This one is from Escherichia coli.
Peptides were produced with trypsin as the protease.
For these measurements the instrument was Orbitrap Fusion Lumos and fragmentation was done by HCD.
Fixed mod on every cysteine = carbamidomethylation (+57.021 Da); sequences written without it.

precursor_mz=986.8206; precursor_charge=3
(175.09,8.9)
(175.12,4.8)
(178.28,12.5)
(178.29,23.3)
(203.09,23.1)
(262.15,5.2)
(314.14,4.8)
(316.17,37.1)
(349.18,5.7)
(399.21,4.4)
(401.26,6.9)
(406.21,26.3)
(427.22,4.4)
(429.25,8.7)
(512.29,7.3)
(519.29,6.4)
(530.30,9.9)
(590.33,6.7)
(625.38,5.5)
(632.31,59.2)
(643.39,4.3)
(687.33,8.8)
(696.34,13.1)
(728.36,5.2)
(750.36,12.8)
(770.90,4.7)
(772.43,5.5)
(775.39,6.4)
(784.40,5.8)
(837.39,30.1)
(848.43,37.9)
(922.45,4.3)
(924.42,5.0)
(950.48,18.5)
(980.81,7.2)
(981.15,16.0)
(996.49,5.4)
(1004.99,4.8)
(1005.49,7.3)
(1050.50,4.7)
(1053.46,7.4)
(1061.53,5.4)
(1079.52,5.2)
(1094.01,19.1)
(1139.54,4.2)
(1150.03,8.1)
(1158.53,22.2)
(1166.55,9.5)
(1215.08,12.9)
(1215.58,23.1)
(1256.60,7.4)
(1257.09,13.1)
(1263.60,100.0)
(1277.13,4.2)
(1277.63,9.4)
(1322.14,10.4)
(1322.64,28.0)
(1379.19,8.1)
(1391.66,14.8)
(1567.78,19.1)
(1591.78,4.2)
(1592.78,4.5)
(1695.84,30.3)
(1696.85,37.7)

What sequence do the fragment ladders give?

At charge 3+, a precursor m/z of 986.8206 gives a neutral mass of 2957.440 Da.

y series from the C-terminal end, starting value H2O + H+ (19.018):
y1 175.12: +156.10 = R
y2 262.15: +87.03 = S
y3 349.18: +87.03 = S
y4 406.21: +57.03 = G
y5 519.29: +113.08 = L/I
y6 590.33: +71.04 = A
y7 750.36: +160.03 = C(+57.02)
y8 837.39: +87.03 = S
y9 950.48: +113.09 = L/I
y10 1079.52: +129.04 = E
y11 1166.55: +87.03 = S
y12 1263.60: +97.05 = P
y13 1391.66: +128.06 = Q
y15 1591.78: +200.12 = tentatively L/I + S, or T + V, order unknown
Step from the final y ion to the whole peptide (MH+): 1366.67 = an open gap

b ions in order from the N-terminus, measured from a proton (1.007):
b2 203.09: +202.08 = tentatively A + M, or T + T, order unknown
b3 316.17: +113.08 = L/I
b4 429.25: +113.08 = L/I
b5 530.30: +101.05 = T
b6 643.39: +113.09 = L/I
b7 772.43: +129.04 = E
b? 1567.78: +795.35 = an open gap
b? 1695.84: +128.06 = Q

Given the precursor mass, the b ion at 772.43 and the y ion at 1591.78 break bonds that are 595.24 apart: an open gap

Combined: [202.08 Da]LLTLE[595.24 Da][200.12 Da]QPSELSCALGSSR. These steps give only the mass of each gap. Mass does not tell L from I, so L stands for either.

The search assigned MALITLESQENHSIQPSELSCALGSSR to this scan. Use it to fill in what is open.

- MA: calculated 202.078, observed 202.08
- SQENH: calculated 595.235, observed 595.24
- SI: calculated 200.116, observed 200.12
The peptide's calculated mass is 2957.422 Da.

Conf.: very high
Fragment annotation: a2 (175.09); y1 (175.12); b2 (203.09); y2 (262.15); internal-PSE (314.14); b3 (316.17); y3 (349.18); a4 (401.26); y4 (406.21); internal-PSEL (427.22); b4 (429.25); b5-18 (512.29); y5 (519.29); b5 (530.30); y6 (590.33); b6-18 (625.38); y12^2 (632.31); b6 (643.39); y13-18^2 (687.33); y13^2 (696.34); y7 (750.36); b7 (772.43); b14-18^2 (775.39); b14^2 (784.40); y8 (837.39); b15^2 (848.43); y9 (950.48); prec-18^3 (980.81); prec-17^3 (981.15); b18^2 (1004.99); b18^2 isotope (1005.49); y19^2 (1050.50); b19^2 (1061.53); y10 (1079.52); y20^2 (1094.01); y21-17^2 (1150.03); y21^2 (1158.53); y11 (1166.55); y22^2 (1215.08); y22^2 isotope (1215.58); y23-18^2 (1256.60); y23-17^2 (1257.09); y12 (1263.60); b23^2 (1277.13); b23^2 isotope (1277.63); y24^2 (1322.14); y24^2 isotope (1322.64); y13 (1391.66); b14 (1567.78); y15 (1591.78); y15 isotope (1592.78); b15 (1695.84); b15 isotope (1696.85)